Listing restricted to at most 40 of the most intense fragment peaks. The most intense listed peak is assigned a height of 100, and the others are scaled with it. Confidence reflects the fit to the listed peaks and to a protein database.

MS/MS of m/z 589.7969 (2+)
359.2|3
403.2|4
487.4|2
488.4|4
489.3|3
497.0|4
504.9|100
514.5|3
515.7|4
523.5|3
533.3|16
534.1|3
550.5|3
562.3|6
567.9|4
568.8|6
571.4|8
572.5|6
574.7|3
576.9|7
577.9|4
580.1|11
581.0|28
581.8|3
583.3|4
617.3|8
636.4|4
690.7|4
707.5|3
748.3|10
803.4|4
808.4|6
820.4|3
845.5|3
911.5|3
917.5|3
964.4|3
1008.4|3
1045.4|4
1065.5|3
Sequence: LGPYMEELAR - 99%
Mods: none
Monoisotopic mass: 1177.5801 Da
Mass error: -0.8 ppm
Bonds covered: 7 of 9
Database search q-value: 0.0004
Protein match: UTP-monosaccharide-1-phosphate uridylyltransferase (KP509_19G034100, A0A8T2SMG5)
Measured neutral mass: 1177.579 Da
Interpreted peaks:
359.2|3 [y3]
403.2|4 [a4]
487.4|2 [?]
488.4|4 [y4]
489.3|3 [?]
497.0|4 [?]
504.9|100 [y8^2]
514.5|3 [?]
515.7|4 [?]
523.5|3 [?]
533.3|16 [y9^2]
534.1|3 [?]
550.5|3 [?]
562.3|6 [b5]
567.9|4 [?]
568.8|6 [?]
571.4|8 [?]
572.5|6 [?]
574.7|3 [?]
576.9|7 [?]
577.9|4 [?]
580.1|11 [?]
581.0|28 [p-H2O^2]
581.8|3 [?]
583.3|4 [?]
617.3|8 [y5]
636.4|4 [?]
690.7|4 [?]
707.5|3 [?]
748.3|10 [y6]
803.4|4 [?]
808.4|6 [?]
820.4|3 [b7]
845.5|3 [?]
911.5|3 [y7]
917.5|3 [?]
964.4|3 [?]
1008.4|3 [y8]
1045.4|4 [?]
1065.5|3 [y9]

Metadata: Sample organism: Ceratopteris richardii. Conditions of this sample: run type: fraction series; material: frond extract; extract: native extract, size exclusion chromatography. Protease: trypsin. Mass spectrometer used: Orbitrap Fusion. Fragment tolerance: 0.5 m/z.